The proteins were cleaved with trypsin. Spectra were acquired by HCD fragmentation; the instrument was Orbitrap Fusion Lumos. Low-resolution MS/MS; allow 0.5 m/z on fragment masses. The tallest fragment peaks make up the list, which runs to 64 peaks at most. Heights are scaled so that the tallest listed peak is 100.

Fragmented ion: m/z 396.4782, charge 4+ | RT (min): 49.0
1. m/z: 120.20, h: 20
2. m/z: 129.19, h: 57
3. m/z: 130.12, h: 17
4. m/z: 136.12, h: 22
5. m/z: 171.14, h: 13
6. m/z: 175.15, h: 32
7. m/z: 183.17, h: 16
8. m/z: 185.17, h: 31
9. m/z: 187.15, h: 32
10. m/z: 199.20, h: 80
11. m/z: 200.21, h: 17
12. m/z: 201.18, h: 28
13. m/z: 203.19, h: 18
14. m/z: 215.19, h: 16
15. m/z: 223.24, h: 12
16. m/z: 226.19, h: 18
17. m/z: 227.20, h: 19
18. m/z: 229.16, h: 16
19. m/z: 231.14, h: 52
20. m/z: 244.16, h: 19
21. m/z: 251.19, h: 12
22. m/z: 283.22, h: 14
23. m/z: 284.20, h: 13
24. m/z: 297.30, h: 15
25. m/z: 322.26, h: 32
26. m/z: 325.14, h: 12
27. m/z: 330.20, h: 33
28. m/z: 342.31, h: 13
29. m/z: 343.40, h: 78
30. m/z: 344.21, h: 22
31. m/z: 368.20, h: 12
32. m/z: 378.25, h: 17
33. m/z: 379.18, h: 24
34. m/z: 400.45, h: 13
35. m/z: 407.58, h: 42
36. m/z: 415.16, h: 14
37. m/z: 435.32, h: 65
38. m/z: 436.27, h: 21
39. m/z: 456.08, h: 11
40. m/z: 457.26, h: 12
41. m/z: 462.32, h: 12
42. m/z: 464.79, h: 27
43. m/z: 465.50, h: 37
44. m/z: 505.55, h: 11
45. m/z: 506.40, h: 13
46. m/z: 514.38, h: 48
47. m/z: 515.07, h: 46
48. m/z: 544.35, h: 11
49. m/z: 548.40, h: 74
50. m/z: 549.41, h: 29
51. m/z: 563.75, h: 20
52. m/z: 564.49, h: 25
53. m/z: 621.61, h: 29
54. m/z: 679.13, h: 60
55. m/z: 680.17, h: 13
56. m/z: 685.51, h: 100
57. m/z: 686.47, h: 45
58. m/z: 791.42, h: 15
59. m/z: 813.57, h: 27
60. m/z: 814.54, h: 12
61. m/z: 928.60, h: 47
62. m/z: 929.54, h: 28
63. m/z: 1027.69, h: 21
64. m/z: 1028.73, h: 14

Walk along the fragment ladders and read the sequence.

A neutral mass of 1581.884 Da follows from the precursor at m/z 396.4782 with charge 4+.

y fragments, read from the C-terminus, starting with one water and one proton (19.018):
y1 175.15: +156.13 = R
y2 322.26: +147.11 = F
y3 435.32: +113.06 = L/I
y4 548.40: +113.08 = L/I
y5 685.51: +137.11 = H
y6 813.57: +128.06 = K/Q
y7 928.60: +115.03 = D
y8 1027.69: +99.09 = V
MH+ minus the last y ion: 555.20 = a gap, not read here

b ions in order from the N-terminus, measured from a proton (1.007):
b2 227.20: +226.19 = a gap consistent with E + P, or L/I + L/I
b3 342.31: +115.11 = D
b4 457.26: +114.95 = D

Across the two ladders, b 457.26 to the complement of y 1027.69: 98.95 = V

What the steps support is [226.19]DDVVD(K/Q)HLLFR; they leave the rest open. Each L may be isoleucine.

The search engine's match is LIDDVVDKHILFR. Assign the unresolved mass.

LI accounts for the 226.19 gap (calc. 226.168).
Total: 1581.888 Da calculated, 1581.884 Da from the precursor.

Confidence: 99%
Peak identities:
120.20  imm. F
175.15  y(1)
199.20  a(2)
227.20  b(2)
322.26  y(2)
342.31  b(3)
343.40  y(8)^3+ or y(5)^2+
407.58  y(6)^2+
435.32  y(3)
436.27  y(3) isotope
457.26  b(4)
464.79  y(7)^2+
505.55  y(8)-H2O^2+
514.38  y(8)^2+
548.40  y(4)
549.41  y(4) isotope
563.75  y(9)^2+
621.61  y(10)^2+
679.13  y(11)^2+
685.51  y(5)
686.47  y(5) isotope
813.57  y(6)
814.54  y(6) isotope
928.60  y(7)
929.54  y(7) isotope
1027.69  y(8)
1028.73  y(8) isotope